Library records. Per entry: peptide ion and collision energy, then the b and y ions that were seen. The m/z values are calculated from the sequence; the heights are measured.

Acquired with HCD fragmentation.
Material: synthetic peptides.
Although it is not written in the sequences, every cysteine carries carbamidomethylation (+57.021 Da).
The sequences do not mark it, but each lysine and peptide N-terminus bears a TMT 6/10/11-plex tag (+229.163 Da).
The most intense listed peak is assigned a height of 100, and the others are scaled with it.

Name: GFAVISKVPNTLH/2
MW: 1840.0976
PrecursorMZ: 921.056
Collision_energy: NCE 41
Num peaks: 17
156.08 93 y1
269.16 14 y2
287.19 36 b1
370.21 8 y3
434.26 56 b2
505.30 99 b3
581.30 14 y5
581.37 60 b7++
604.37 100 b4
630.91 45 b8++
717.45 54 b5
736.46 31 b10++
777.96 6 y12++
786.98 9 b11++
804.48 31 b6
1161.74 15 b7
1260.81 6 b8

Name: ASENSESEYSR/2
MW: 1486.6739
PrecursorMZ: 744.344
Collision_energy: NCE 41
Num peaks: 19
175.12 100 y1
262.15 21 y2
301.21 57 b1
388.24 31 b2
425.21 45 y3
517.28 42 b3
554.26 8 y4
631.32 49 b4
641.29 51 y5
718.36 34 b5
770.33 7 y6
847.40 44 b6
857.36 18 y7
934.43 33 b7
971.41 29 y8
1063.47 49 b8
1100.45 9 y9
1187.48 36 y10
1226.54 6 b9

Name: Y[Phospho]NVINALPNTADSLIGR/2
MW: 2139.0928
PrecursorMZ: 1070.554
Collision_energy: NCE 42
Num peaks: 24
175.12 26 y1
232.14 14 y2
345.22 10 y3
458.31 7 y4
473.20 32 b1
545.34 100 y5
587.24 75 b2
660.37 7 y6
686.31 46 b3
731.40 4 y7
799.40 20 b4
832.45 5 y8
834.46 1 y16++
913.44 33 b5
946.50 2 y9
984.48 22 b6
1043.55 27 y10
1097.56 9 b7
1156.63 5 y11
1227.67 6 y12
1341.71 10 y13
1454.80 7 y14
1553.86 2 y15
1667.91 2 y16

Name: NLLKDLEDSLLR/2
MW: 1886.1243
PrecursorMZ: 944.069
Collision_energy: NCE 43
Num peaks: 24
175.12 54 y1
288.20 6 y2
344.21 42 b1
401.29 4 y3
457.30 29 b2
488.32 100 y4
570.38 19 b3
578.38 3 b6++
603.35 16 y5
642.90 4 b7++
659.38 2 y9++
700.41 19 b8++
732.39 3 y6
743.93 13 b9++
800.47 2 b10++
845.47 39 y7
857.01 3 b11++
927.64 6 b4
960.50 7 y8
1042.67 13 b5
1317.76 1 y9
1399.82 5 b8
1430.84 2 y10
1713.02 3 b11

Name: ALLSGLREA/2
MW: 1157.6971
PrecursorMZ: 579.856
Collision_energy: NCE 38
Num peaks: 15
219.10 6 y2
301.21 74 b1
375.20 10 y3
414.29 67 b2
470.81 90 b7++
488.28 4 y4
527.38 62 b3
535.33 33 b8++
545.30 14 y5
614.41 40 b4
632.34 37 y6
671.43 100 b5
745.42 43 y7
784.51 39 b6
858.50 53 y8

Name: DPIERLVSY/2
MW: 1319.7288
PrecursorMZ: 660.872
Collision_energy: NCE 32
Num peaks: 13
182.08 4 y1
269.11 8 y2
345.20 55 b1
420.74 12 b5++
477.28 4 b6++
526.82 12 b7++
555.33 11 b3
570.33 12 b8++
637.37 8 y5
684.38 8 b4
766.41 2 y6
879.49 1 y7
976.55 100 y8

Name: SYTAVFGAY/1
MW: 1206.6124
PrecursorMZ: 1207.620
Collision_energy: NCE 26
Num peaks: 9
317.20 4 b1
457.21 1 y4
480.27 10 b2
581.31 18 b3
652.35 50 b4
751.42 100 b5
898.49 62 b6
955.51 39 b7
1026.55 56 b8

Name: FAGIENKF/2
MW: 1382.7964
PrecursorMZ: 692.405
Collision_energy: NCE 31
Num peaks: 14
166.09 3 y1
377.24 92 b1
448.28 58 b2
505.30 37 b3
523.34 25 y2
609.87 83 b7++
618.38 58 b4
637.39 61 y3
747.42 50 b5
766.43 54 y4
861.47 18 b6
879.51 18 y5
936.54 66 y6
1007.57 100 y7

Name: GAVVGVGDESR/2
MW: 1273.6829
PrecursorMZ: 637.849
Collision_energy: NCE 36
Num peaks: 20
175.12 36 y1
262.15 100 y2
287.19 19 b1
358.23 46 b2
391.19 98 y3
457.30 74 b3
506.22 4 y4
556.37 52 b4
563.24 9 y5
613.39 61 b5
662.31 5 y6
712.46 34 b6
719.33 28 y7
769.48 11 b7
818.40 30 y8
884.50 72 b8
917.47 17 y9
988.51 11 y10
1013.55 31 b9
1100.58 13 b10

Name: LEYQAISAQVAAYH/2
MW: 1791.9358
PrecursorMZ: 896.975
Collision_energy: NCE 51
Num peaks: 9
156.08 100 y1
319.14 6 y2
343.25 31 b1
472.30 70 b2
635.36 33 b3
763.42 46 b4
834.46 27 b5
947.54 4 b6
1034.57 2 b7